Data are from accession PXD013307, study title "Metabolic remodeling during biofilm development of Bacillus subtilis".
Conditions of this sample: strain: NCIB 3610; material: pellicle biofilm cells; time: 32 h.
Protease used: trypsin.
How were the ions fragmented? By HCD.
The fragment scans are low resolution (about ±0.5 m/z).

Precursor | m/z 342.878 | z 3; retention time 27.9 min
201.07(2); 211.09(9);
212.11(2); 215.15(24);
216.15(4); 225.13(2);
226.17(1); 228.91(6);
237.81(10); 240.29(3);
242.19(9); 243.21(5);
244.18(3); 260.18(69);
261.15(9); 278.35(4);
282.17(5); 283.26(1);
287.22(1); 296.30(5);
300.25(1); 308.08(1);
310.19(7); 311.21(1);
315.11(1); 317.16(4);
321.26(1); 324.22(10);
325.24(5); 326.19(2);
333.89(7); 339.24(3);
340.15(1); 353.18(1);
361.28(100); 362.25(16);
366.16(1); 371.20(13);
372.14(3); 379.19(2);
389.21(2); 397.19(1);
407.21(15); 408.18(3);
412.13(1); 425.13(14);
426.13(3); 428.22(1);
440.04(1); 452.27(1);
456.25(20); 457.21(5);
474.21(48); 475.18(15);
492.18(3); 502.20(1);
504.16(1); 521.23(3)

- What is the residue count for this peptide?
  Residue count: 9.

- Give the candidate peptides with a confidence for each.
  * LKGEPLELK (confidence 0.98)

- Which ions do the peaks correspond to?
  y2 = 260.18 | y3-H2O = 371.20 | b2 = 242.19 | y3-H2O isotope = 372.14 | y3 = 389.21

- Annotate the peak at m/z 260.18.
  m/z 260.18 corresponds to y2, i.e. the last 2 residues (LK), charge 1+.

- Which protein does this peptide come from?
  5-oxoprolinase subunit C (pxpC, Q7WY77), residues 234 to 242.

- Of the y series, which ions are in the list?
  y2 and y3.